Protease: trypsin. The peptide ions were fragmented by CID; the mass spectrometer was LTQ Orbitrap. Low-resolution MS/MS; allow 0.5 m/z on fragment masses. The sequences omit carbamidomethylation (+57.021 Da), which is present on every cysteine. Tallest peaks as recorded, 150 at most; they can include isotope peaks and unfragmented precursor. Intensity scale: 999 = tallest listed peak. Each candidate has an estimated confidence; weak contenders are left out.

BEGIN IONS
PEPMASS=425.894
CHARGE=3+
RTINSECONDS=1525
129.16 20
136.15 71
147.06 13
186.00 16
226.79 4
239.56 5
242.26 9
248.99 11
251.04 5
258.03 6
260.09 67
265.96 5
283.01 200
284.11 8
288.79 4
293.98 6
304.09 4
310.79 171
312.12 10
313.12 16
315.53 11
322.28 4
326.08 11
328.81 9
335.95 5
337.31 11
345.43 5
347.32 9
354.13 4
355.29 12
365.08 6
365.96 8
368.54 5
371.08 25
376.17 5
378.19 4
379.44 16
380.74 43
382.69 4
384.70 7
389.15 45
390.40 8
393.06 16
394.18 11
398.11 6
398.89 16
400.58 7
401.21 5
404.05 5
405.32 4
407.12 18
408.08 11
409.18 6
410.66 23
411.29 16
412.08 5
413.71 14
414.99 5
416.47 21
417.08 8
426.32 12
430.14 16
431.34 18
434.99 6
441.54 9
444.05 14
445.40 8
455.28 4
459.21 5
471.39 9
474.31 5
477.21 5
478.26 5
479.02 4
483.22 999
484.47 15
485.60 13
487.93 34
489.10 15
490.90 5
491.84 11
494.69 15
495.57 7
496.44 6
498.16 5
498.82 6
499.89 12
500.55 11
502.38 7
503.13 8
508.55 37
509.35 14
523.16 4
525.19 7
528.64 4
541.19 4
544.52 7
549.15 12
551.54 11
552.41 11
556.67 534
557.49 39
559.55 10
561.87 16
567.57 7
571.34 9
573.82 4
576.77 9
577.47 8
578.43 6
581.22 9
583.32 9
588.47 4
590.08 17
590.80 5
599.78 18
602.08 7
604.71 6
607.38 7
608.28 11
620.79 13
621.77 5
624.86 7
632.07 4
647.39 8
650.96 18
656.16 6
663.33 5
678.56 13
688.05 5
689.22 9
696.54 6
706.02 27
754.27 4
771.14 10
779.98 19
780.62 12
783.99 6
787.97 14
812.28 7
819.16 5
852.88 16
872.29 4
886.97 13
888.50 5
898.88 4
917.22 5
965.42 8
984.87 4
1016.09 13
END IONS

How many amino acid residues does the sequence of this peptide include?
Its length is 10 residues.

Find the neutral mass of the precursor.
(m/z − 1.00728) × 3 = 1274.660 Da.

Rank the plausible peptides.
{"YFGKEYVEIK": "99%"}

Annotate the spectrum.
- 260.09: y2 +IK
- 389.15: y3 +E
- 487.93: y4 +V
- 483.22: y8(2+)
- 556.67: y9(2+) +F
- 310.79: b2 +YF
- 508.55: b8(2+)
- 283.01: a2
- 489.10: y4 M+1

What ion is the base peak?
m/z 483.22 corresponds to y8(2+), i.e. the last 8 residues (GKEYVEIK), charge 2+.

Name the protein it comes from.
L-threonine dehydratase (ilvA, A0A2T5IKX1), residues 116 to 125.

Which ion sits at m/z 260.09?
The peak at m/z 260.09 is the ion y2, which here means the last 2 residues (IK), charge 1+.